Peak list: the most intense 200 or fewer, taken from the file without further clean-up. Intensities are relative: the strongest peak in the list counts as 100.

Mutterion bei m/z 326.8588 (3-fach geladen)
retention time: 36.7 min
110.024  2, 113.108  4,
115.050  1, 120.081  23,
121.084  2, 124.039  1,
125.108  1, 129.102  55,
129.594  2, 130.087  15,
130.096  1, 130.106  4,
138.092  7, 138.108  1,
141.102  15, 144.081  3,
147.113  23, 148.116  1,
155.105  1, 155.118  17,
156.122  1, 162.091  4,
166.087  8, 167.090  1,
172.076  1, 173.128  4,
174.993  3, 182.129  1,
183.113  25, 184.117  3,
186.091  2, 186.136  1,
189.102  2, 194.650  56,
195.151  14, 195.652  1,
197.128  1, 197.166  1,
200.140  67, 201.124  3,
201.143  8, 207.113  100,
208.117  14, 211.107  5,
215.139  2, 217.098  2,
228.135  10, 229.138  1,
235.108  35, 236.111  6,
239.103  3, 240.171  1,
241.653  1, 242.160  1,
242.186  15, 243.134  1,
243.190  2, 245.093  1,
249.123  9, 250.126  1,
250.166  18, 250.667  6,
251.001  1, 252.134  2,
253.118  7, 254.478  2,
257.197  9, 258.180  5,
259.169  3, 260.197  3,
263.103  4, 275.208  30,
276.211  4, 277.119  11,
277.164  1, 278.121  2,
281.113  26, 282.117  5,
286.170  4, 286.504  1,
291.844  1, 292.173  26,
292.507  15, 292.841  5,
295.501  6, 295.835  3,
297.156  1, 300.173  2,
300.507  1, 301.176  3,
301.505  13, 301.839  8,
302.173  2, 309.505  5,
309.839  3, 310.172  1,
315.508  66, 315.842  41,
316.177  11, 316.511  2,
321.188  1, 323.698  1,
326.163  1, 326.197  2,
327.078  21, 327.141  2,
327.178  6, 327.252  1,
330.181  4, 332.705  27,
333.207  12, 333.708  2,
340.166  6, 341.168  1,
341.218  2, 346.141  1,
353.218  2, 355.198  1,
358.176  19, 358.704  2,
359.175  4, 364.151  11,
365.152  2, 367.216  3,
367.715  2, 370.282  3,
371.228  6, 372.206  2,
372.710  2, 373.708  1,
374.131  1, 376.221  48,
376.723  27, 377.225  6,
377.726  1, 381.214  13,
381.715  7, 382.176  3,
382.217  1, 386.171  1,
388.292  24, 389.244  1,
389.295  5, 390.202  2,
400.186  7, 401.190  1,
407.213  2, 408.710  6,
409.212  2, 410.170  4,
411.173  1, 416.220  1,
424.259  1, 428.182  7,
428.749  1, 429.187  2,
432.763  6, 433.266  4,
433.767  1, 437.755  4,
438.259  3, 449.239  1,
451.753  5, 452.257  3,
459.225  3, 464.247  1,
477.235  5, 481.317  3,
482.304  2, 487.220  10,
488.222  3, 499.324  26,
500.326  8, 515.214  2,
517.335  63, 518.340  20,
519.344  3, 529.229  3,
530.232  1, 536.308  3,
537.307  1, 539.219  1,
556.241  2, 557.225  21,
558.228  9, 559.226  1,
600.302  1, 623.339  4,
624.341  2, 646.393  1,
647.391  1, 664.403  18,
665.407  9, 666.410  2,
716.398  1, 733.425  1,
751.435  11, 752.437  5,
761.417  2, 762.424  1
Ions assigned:
147.113 → y1+
275.208 → y2+
138.108 → y2++
388.292 → y3+
194.650 → y3++
517.335 → y4+
259.169 → y4++
664.403 → y5+
332.705 → y5++
751.435 → y6+
376.221 → y6++
432.763 → y7++
228.135 → b2+
129.102 → y1-H2O+
130.087 → y1-NH3+
257.197 → y2-H2O+
258.180 → y2-NH3+
129.594 → y2-NH3++
370.282 → y3-H2O+
186.136 → y3-NH3++
499.324 → y4-H2O+
250.166 → y4-H2O++
646.393 → y5-H2O+
323.698 → y5-H2O++
733.425 → y6-H2O+
367.216 → y6-H2O++
211.107 → b2-NH3+
297.156 → b3-H2O+
200.140 → a2+
173.128 → int(LS-CO)
183.113 → int(LS-H2O)
201.124 → int(LS)
207.113 → int(SF-CO)
215.139 → int(EI-CO)
217.098 → int(SF-H2O)
235.108 → int(SF)
242.186 → int(IK)
243.134 → int(EI)
249.123 → int(FE-CO)
277.119 → int(FE)
346.141 → int(SFE-H2O)
353.218 → int(EIK-H2O)
364.151 → int(SFE)
371.228 → int(EIK)
390.202 → int(FEI)
477.235 → int(LSFE)
120.081 → Imm-F
121.084 → Imm-F isotope
148.116 → y1+ isotope
184.117 → int(LS-H2O) isotope
195.151 → y3++ isotope
195.652 → y3++ 2nd isotope
201.143 → a2+ isotope
208.117 → int(SF-CO) isotope
229.138 → b2+ isotope
236.111 → int(SF) isotope
243.190 → int(IK) isotope
250.126 → int(FE-CO) isotope
250.667 → y4-H2O++ isotope
276.211 → y2+ isotope
278.121 → int(FE) isotope
333.207 → y5++ isotope
333.708 → y5++ 2nd isotope
365.152 → int(SFE) isotope
367.715 → y6-H2O++ isotope
376.723 → y6++ isotope
377.225 → y6++ 2nd isotope
377.726 → y6++ 3rd isotope
389.295 → y3+ isotope
433.266 → y7++ isotope
433.767 → y7++ 2nd isotope
500.326 → y4-H2O+ isotope
518.340 → y4+ isotope
519.344 → y4+ 2nd isotope
665.407 → y5+ isotope
666.410 → y5+ 2nd isotope
752.437 → y6+ isotope
Candidate: NLSFEIKK
How sure: 0.99
Mods: none
Formula: C45H75N11O13
Calculated monoisotopic mass: 977.5546 Da
Precursor error: -0.0 ppm
Explained intensity: 62%
Cleavages seen: 7 of 7
Species: Homo sapiens
Precursor neutral mass: 977.555 Da

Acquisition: Sample origin: Homo sapiens. enzyme=trypsin. Precursor fragmentation: HCD.